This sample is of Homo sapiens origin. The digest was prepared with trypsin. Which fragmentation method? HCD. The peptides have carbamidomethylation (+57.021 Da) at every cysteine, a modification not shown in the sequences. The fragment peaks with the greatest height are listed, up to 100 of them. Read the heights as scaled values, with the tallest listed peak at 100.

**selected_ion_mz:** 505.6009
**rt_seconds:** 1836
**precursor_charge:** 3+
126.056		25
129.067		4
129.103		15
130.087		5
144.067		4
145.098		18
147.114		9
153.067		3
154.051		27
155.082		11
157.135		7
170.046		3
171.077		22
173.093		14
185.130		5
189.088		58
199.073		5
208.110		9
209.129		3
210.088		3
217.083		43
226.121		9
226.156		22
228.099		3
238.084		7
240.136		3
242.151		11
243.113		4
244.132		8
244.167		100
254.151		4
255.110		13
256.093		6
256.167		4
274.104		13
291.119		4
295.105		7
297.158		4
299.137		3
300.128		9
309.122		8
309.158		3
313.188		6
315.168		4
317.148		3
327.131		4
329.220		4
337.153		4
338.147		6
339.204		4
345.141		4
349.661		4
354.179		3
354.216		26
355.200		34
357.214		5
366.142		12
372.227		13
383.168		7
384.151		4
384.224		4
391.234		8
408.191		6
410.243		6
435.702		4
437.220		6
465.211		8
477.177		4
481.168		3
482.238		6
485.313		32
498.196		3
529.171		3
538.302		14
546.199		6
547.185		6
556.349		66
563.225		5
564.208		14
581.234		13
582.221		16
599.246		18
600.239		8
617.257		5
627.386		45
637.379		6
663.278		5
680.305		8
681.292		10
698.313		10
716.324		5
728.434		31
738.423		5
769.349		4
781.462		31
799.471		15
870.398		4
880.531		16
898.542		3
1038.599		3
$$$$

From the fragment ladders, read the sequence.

With m/z 505.6009 and charge 3+, the precursor has a neutral mass of 1513.781 Da.

y series from the C-terminal end, starting value H2O + H+ (19.018):
y1 147.114: +128.096 = K
y2 244.167: +97.053 = P
y3 372.227: +128.060 = Q
y4 485.313: +113.086 = L/I
y5 556.349: +71.036 = A
y6 627.386: +71.037 = A
y7 728.434: +101.048 = T
y8 799.471: +71.037 = A
y9 898.542: +99.071 = V
The gap from the last y ion to the whole peptide (MH+) is 616.25, which corresponds to an unassigned stretch

b ladder as read from the N-terminus, with a proton (1.007) as the base:
b2 217.083: +216.076 = perhaps D + T, or E + S (order unknown)
b3 274.104: +57.021 = G
b4 345.141: +71.037 = A
b(n) 617.257: +272.116 = an unassigned stretch
b(n) 716.324: +99.067 = V

Partial sequence: {216.076}GA{272.116}VATAALQPK. Leu and Ile weigh the same, so both are written L.

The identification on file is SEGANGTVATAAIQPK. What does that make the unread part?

216.076: SE, 216.075 by calculation
272.116: NGT, 272.112 by calculation
Calculated mass 1513.774 Da; observed 1513.781 Da.

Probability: 99%
Assigned peaks: 129.067 internal GA, 129.103 y1-H2O, 130.087 y1-NH3, 145.098 internal AT-CO, 147.114 y1, 155.082 internal AT-H2O, 157.135 internal AI-CO, 173.093 internal AT, 185.130 internal AI, 189.088 a2, 199.073 b2-H2O, 217.083 b2, 226.121 internal QP, 226.156 y2-H2O, 242.151 internal IQ, 244.132 internal ATA, 244.167 y2, 256.093 b3-H2O, 256.167 internal AAI, 274.104 b3, 313.188 internal AIQ, 315.168 internal ATAA, 317.148 a4, 327.131 b4-H2O, 339.204 internal IQP, 345.141 b4, 354.216 y3-H2O, 355.200 y3-NH3, 357.214 internal TAAI, 372.227 y3, 384.224 internal AAIQ, 391.234 y8-H2O++, 410.243 internal AIQP, 485.313 y4, 498.196 b6-H2O, 556.349 y5, 599.246 b7-H2O, 617.257 b7, 627.386 y6, 698.313 b8-H2O, 716.324 b8, 728.434 y7, 769.349 b9-H2O, 781.462 y8-H2O, 799.471 y8, 870.398 b10-H2O, 880.531 y9-H2O, 898.542 y9, 1038.599 y11-H2O